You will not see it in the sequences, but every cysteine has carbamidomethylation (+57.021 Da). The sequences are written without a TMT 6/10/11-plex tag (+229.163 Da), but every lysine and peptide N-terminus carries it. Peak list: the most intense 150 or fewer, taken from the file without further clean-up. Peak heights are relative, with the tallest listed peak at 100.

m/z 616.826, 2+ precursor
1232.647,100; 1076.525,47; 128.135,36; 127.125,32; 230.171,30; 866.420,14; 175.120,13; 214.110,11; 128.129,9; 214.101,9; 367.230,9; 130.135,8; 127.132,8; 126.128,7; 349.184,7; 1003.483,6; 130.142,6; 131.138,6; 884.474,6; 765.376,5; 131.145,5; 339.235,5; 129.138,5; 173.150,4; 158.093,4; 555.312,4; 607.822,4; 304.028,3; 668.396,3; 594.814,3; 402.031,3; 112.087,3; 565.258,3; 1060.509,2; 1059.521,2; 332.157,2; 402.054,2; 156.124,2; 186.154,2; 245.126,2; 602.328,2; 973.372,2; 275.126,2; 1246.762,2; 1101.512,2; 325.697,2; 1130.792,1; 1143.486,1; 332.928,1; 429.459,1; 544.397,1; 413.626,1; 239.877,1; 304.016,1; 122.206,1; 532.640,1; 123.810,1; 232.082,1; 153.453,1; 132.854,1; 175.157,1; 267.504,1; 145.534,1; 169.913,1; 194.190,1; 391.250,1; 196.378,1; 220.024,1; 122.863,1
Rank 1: HTSISESSR
Confidence in the match: near certain, 99%
Mods: only the fixed ones
Molecular formula: C47[13C]4H86N15[15N]O19
Calculated monoisotopic mass: 1231.6360 Da
Intensity explained: 71%
Bonds covered: 6 of 8
Source protein: Utrophin (UTRN, P46939)
Residues: 823-831
Organism: Homo sapiens
Measured neutral mass: 1231.637 Da
Explained peaks:
- R-NH3 immonium, 112.087
- reporter ion, 126.128
- reporter ion, 127.125
- reporter ion, 127.132
- reporter ion, 128.129
- reporter ion, 128.135
- reporter ion, 129.138
- reporter ion, 130.135
- reporter ion, 130.142
- reporter ion, 131.138
- reporter ion, 131.145
- y1-NH3, 158.093
- y1, 175.120
- cleaved tag, 230.171
- y2-NH3, 245.126
- b4-H2O++, 325.697
- y3-NH3, 332.157
- a1, 339.235
- y3, 349.184
- b1, 367.230
- b3, 555.312
- y5, 565.258
- precursor-H2O++, 607.822
- b4, 668.396
- y7, 765.376
- y8, 866.420
- b6, 884.474
- precursor, 1232.647

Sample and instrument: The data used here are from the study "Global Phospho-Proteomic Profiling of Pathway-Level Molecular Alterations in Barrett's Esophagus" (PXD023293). The sample was obtained from Homo sapiens. Recorded for this sample: material: esophageal biopsy; multiplexed: Barrett's esophagus, paired adjacent normal and non-Barrett's control biopsies. Cleaved with trypsin. Instrument = Q Exactive HF-X. Multiply charged fragments may be listed at their singly charged m/z, since the data were charge-deconvoluted.